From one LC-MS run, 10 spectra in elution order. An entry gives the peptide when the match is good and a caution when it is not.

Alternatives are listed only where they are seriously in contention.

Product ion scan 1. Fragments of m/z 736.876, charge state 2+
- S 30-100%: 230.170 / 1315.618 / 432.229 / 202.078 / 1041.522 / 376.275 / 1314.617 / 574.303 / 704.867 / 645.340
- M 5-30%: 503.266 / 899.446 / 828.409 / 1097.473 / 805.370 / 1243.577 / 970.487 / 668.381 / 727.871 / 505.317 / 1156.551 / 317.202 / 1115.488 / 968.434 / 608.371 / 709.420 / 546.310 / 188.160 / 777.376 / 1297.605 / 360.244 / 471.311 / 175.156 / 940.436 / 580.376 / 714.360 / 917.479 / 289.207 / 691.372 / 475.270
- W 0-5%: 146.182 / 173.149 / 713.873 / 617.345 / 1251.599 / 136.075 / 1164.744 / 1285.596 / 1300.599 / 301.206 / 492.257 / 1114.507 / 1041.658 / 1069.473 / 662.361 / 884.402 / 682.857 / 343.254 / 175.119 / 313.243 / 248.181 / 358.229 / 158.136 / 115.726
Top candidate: [+229.1629]-SDAAAC[+57.0215]YEK[+229.1629]
Confidence: 0.99
Monoisotopic mass: 1471.7383 Da
Explained intensity: 59%
Backbone bonds with an ion: 8 of 8
Peaks accounted for: 136.075 is Imm-Y | 230.170 is intact tag | 289.207 is a1+ | 317.202 is b1+ | 376.275 is y1+ | 432.229 is b2+ | 475.270 is a3+ | 503.266 is b3+ | 505.317 is y2+ | 546.310 is a4+ | 574.303 is b4+ | 617.345 is a5+ | 645.340 is b5+ | 668.381 is y3+ | 727.871 is precursor-H2O++ | 777.376 is a6+ | 805.370 is b6+ | 828.409 is y4+ | 899.446 is y5+ | 940.436 is a7+ | 968.434 is b7+ | 970.487 is y6+ | 1041.522 is y7+ | 1097.473 is b8+ | 1156.551 is y8+

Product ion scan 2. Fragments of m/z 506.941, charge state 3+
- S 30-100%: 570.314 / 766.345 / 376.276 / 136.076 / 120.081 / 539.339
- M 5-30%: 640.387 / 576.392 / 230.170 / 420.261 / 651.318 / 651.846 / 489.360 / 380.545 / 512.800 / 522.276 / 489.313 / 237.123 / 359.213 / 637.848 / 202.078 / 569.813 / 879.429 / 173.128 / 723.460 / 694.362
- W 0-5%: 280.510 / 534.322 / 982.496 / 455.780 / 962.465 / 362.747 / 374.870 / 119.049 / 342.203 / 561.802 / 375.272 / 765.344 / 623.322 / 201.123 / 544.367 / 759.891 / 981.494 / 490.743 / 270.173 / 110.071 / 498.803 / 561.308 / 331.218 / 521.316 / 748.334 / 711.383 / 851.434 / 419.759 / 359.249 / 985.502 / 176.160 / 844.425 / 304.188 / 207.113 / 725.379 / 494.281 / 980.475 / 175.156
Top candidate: [+229.1629]-EYEDITYK[+229.1629]
Confidence: 0.98
Monoisotopic mass: 1517.8019 Da
Explained intensity: 50%
Backbone bonds with an ion: 7 of 7
Peaks accounted for: 136.076 is Imm-Y | 230.170 is intact tag | 270.173 is y2++ | 331.218 is a1+ | 359.213 is b1+ | 359.249 is y1-NH3+ | 376.276 is y1+ | 494.281 is a2+ | 522.276 is b2+ | 539.339 is y2+ | 623.322 is a3+ | 640.387 is y3+ | 651.318 is b3+ | 748.334 is b4-H2O+ | 766.345 is b4+ | 851.434 is a5+ | 879.429 is b5+ | 962.465 is b6-H2O+ | 980.475 is b6+

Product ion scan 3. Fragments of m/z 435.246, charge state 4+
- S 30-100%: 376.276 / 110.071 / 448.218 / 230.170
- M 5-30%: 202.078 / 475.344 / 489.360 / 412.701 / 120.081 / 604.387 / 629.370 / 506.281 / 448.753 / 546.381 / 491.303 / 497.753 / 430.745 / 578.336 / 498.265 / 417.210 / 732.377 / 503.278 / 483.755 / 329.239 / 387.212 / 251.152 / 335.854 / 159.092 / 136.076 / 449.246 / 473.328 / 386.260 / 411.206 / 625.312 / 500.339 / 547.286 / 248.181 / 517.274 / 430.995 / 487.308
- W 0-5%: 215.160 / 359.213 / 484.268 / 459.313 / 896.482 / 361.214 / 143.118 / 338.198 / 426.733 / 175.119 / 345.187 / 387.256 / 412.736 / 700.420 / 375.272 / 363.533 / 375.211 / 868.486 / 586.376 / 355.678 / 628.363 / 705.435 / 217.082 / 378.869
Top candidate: [+229.1629]-RDFTFHTDLK[+229.1629]
Confidence: 0.75
Not ruled out: other (confidence 0.25)
Peaks accounted for: 110.071 is Imm-H | 120.081 is Imm-F | 217.082 is internal-TD | 230.170 is intact tag | 251.152 is b2++ | 345.187 is b6+++ | 375.211 is b4++ | 376.276 is y1+ | 378.869 is b7+++ | 417.210 is b8+++ | 430.745 is precursor-H2O++++ | 430.995 is precursor-NH3++++ | 484.268 is b2-NH3+ | 489.360 is y2+ | 517.274 is b6++ | 586.376 is y3-H2O+ | 604.387 is y3+ | 625.312 is b8++ | 705.435 is y4+ | 868.486 is a5+ | 896.482 is b5+

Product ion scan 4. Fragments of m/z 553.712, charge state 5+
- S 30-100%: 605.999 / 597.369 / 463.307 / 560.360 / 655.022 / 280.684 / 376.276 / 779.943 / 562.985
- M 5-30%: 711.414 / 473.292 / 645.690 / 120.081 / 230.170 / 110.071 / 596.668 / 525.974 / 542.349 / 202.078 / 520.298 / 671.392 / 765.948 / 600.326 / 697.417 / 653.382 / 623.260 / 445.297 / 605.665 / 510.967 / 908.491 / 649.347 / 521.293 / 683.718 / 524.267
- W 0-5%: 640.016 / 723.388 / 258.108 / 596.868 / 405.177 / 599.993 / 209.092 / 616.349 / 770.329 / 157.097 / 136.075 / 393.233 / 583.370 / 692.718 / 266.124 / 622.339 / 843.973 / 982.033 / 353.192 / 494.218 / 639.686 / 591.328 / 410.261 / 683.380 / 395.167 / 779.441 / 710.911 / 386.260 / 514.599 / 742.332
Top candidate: [+229.1629]-YQTTLK[+229.1629]PMHQEFIEPSK[+229.1629]
Confidence: 0.99
Monoisotopic mass: 2763.5238 Da
Explained intensity: 76%
Backbone bonds with an ion: 14 of 16
Peaks accounted for: 110.071 is Imm-H | 120.081 is Imm-F | 136.075 is Imm-Y | 230.170 is intact tag | 258.108 is internal-QE | 266.124 is internal-HQ | 280.684 is y3++ | 376.276 is y1+ | 393.233 is b1+ | 395.167 is internal-HQE | 405.177 is internal-QEF | 445.297 is y2-H2O+ | 463.307 is y2+ | 494.218 is internal-PMHQ | 520.298 is b9+++ | 521.293 is b2+ | 542.349 is y3-H2O+ | 560.360 is y3+ | 562.985 is b10+++ | 597.369 is b6++ | 605.999 is b11+++ | 622.339 is b3+ | 623.260 is internal-PMHQE | 655.022 is b12+++ | 671.392 is y4-H2O+ | 692.718 is b13+++ | 711.414 is b8++ | 723.388 is b4+ | 770.329 is internal-PMHQEF | 779.943 is b9++ | 843.973 is b10++ | 908.491 is b11++ | 982.033 is b12++

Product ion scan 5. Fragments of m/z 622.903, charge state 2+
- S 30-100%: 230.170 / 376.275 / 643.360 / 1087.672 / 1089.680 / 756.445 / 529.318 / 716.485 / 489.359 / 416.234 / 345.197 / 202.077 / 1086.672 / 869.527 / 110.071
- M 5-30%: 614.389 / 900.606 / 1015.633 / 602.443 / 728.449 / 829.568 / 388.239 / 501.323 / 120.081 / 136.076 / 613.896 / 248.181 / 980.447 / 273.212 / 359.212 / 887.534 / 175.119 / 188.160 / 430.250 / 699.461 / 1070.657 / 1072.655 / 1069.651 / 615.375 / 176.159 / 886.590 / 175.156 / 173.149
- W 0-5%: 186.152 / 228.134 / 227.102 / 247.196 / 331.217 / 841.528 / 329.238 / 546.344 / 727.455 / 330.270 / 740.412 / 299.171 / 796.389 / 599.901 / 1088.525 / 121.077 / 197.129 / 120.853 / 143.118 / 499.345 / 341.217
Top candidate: [+229.1629]-EAVNLLK[+229.1629]
Confidence: 0.80
Not ruled out: other (confidence 0.20)
Peaks accounted for: 228.134 is internal-NL | 230.170 is intact tag | 331.217 is a1+ | 341.217 is internal-NLL | 359.212 is b1+ | 376.275 is y1+ | 430.250 is b2+ | 489.359 is y2+ | 501.323 is a3+ | 529.318 is b3+ | 602.443 is y3+ | 613.896 is precursor-H2O++ | 614.389 is precursor-NH3++ | 643.360 is b4+ | 699.461 is y4-NH3+ | 716.485 is y4+ | 728.449 is a5+ | 756.445 is b5+ | 841.528 is a6+ | 869.527 is b6+ | 886.590 is y6+

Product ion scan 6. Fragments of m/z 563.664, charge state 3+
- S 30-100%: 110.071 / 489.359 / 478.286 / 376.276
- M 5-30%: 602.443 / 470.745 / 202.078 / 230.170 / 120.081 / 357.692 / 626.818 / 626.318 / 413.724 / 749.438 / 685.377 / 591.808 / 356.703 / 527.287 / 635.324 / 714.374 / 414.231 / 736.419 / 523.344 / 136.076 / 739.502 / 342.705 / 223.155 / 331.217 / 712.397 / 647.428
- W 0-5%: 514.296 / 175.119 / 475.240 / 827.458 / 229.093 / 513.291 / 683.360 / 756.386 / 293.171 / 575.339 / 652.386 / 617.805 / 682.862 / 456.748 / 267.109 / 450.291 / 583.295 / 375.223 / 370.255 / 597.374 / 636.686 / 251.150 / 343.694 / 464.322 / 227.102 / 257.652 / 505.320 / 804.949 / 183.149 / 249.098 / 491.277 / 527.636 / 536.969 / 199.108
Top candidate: [+229.1629]-FHAELIPEFK[+229.1629]
Confidence: 0.95
Monoisotopic mass: 1687.9703 Da
Explained intensity: 39%
Backbone bonds with an ion: 8 of 9
Peaks accounted for: 110.071 is Imm-H | 120.081 is Imm-F | 230.170 is intact tag | 257.652 is b2++ | 293.171 is b3++ | 357.692 is b4++ | 375.223 is y4++ | 376.276 is y1+ | 414.231 is b5++ | 514.296 is b2+ | 523.344 is y2+ | 652.386 is y3+ | 714.374 is b4+ | 749.438 is y4+ | 827.458 is b5+

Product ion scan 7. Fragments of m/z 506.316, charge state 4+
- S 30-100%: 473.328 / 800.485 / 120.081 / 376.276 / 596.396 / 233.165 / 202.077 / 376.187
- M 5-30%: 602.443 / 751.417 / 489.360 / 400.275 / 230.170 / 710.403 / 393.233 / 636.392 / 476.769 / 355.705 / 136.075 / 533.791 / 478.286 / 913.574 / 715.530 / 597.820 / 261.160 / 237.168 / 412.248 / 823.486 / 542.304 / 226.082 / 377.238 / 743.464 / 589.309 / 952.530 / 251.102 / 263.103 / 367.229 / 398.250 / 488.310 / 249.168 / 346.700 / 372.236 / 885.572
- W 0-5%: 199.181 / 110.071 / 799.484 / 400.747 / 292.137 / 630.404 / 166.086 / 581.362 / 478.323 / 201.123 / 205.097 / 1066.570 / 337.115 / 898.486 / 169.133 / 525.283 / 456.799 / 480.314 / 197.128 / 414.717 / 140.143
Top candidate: [+229.1629]-HLTEIENQIILLK[+229.1629]
Confidence: 0.99
Monoisotopic mass: 2021.2291 Da
Explained intensity: 29%
Backbone bonds with an ion: 12 of 12
Peaks accounted for: 110.071 is Imm-H | 230.170 is intact tag | 346.700 is b4-H2O++ | 355.705 is b4++ | 367.229 is b1+ | 376.276 is y1+ | 412.248 is b5++ | 476.769 is b6++ | 480.314 is b2+ | 489.360 is y2+ | 533.791 is b7++ | 581.362 is b3+ | 589.309 is b8-NH3++ | 597.820 is b8++ | 602.443 is y3+ | 710.403 is b4+ | 715.530 is y4+ | 823.486 is b5+ | 952.530 is b6+ | 1066.570 is b7+

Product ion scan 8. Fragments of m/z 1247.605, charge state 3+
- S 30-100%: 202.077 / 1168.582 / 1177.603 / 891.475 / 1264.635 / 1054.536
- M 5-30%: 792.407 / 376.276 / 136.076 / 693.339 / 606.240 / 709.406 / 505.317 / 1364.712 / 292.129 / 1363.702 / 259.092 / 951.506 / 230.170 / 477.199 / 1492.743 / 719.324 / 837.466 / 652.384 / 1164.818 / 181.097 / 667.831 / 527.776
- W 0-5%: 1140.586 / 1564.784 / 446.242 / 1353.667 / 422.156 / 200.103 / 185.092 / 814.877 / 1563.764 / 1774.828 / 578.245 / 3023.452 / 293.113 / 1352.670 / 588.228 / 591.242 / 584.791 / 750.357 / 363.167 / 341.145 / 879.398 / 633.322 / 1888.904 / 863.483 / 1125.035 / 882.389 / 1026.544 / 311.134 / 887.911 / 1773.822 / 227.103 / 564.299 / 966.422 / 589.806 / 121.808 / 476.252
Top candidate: [+229.1629]-GNYEVVYNPSYEELYQAEVSPENQGFEK[+229.1629]
Confidence: 0.99
Monoisotopic mass: 3739.7935 Da
Explained intensity: 70%
Backbone bonds with an ion: 18 of 27
Peaks accounted for: 136.076 is Imm-Y | 185.092 is internal-PS | 200.103 is internal-QA | 227.103 is internal-PE | 230.170 is intact tag | 259.092 is internal-EE | 292.129 is internal-YQ | 293.113 is internal-YE | 341.145 is internal-PEN | 363.167 is internal-YQA | 376.276 is y1+ | 422.156 is internal-YEE | 476.252 is y6++ | 477.199 is internal-PSYE | 505.317 is y2+ | 564.299 is b3+ | 606.240 is internal-PSYEE | 652.384 is y3+ | 693.339 is b4+ | 709.406 is y4+ | 719.324 is internal-PSYEEL | 792.407 is b5+ | 837.466 is y5+ | 863.483 is a6+ | 891.475 is b6+ | 951.506 is y6+ | 1026.544 is a7+ | 1054.536 is b7+ | 1140.586 is a8+ | 1168.582 is b8+ | 1177.603 is y8+ | 1264.635 is y9+ | 1352.670 is b10+ | 1353.667 is b10+ 13C | 1363.702 is y10+ | 1364.712 is y10+ 13C | 1492.743 is y11+ | 1773.822 is b13+ | 1774.828 is b13+ 13C

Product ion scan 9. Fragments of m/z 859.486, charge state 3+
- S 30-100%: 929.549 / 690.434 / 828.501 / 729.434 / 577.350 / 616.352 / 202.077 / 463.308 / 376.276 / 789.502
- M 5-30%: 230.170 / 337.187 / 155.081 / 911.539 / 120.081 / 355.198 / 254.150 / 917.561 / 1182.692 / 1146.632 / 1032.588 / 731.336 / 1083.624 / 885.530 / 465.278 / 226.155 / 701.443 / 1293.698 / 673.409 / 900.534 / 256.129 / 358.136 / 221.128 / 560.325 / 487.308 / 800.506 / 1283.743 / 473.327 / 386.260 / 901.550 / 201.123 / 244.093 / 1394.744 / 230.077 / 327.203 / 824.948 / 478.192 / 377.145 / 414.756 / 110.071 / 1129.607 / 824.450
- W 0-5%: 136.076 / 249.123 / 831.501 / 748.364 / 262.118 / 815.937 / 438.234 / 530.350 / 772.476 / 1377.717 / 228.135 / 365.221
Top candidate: [+229.1629]-GVTELVTPGVTFNDQVLNSK[+229.1629]
Confidence: 0.99
Monoisotopic mass: 2575.4263 Da
Explained intensity: 86%
Backbone bonds with an ion: 17 of 19
Peaks accounted for: 120.081 is Imm-F | 155.081 is internal-PG | 201.123 is internal-VT | 221.128 is internal-TF-CO | 228.135 is internal-QV | 230.077 is internal-ND | 230.170 is intact tag | 244.093 is internal-DQ | 249.123 is internal-TF | 254.150 is internal-PGV | 256.129 is internal-TPG | 262.118 is internal-FN | 327.203 is internal-VLN | 355.198 is internal-VTPG | 358.136 is internal-NDQ | 376.276 is y1+ | 377.145 is internal-FND | 386.260 is b2+ | 463.308 is y2+ | 478.192 is internal-TFND | 487.308 is b3+ | 560.325 is y3-NH3+ | 577.350 is y3+ | 616.352 is b4+ | 673.409 is y4-NH3+ | 690.434 is y4+ | 701.443 is a5+ | 729.434 is b5+ | 772.476 is y5-NH3+ | 789.502 is y5+ | 800.506 is a6+ | 815.937 is y13-NH3++ | 824.450 is y13++ | 824.948 is y13++ 13C | 828.501 is b6+ | 900.534 is y6-NH3+ | 901.550 is a7+ | 911.539 is b7-H2O+ | 917.561 is y6+ | 929.549 is b7+ | 1032.588 is y7+ | 1083.624 is b9+ | 1129.607 is y8-NH3+ | 1146.632 is y8+ | 1182.692 is b10+ | 1283.743 is b11+ | 1293.698 is y9+ | 1377.717 is y10-NH3+ | 1394.744 is y10+

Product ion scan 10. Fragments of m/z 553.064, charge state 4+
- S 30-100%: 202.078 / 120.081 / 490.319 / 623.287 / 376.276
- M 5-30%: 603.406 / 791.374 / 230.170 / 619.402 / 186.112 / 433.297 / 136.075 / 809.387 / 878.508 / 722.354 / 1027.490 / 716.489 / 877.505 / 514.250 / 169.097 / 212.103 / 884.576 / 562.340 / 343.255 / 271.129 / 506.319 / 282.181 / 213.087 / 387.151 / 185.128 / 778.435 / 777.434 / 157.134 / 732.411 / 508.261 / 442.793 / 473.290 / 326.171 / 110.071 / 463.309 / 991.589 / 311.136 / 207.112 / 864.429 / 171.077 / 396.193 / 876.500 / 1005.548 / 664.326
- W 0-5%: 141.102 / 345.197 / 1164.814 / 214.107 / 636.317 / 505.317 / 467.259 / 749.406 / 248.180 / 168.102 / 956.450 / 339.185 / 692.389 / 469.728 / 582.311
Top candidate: [+229.1629]-DYDVSFAIANPALLNK[+229.1629]
Confidence: 0.99
Monoisotopic mass: 2208.2196 Da
Explained intensity: 53%
Backbone bonds with an ion: 12 of 15
Peaks accounted for: 120.081 is Imm-F | 136.075 is Imm-Y | 141.102 is internal-PA-CO | 157.134 is internal-AI-CO | 169.097 is internal-PA | 185.128 is internal-AI | 212.103 is internal-NP | 230.170 is intact tag | 282.181 is internal-PAL | 345.197 is b1+ | 376.276 is y1+ | 442.793 is y6++ | 473.290 is y2-NH3+ | 490.319 is y2+ | 508.261 is b2+ | 603.406 is y3+ | 623.287 is b3+ | 716.489 is y4+ | 722.354 is b4+ | 791.374 is b5-H2O+ | 809.387 is b5+ | 884.576 is y6+ | 956.450 is b6+ | 1027.490 is b7+

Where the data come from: This one is from Chryseobacterium sp. P567. The sample: strain: WX1; material: cells; time: 24 h; medium: doxycycline degradation medium. Digestion of the proteins employed trypsin. The spectra come from Orbitrap Exploris 480, and fragmentation was by HCD.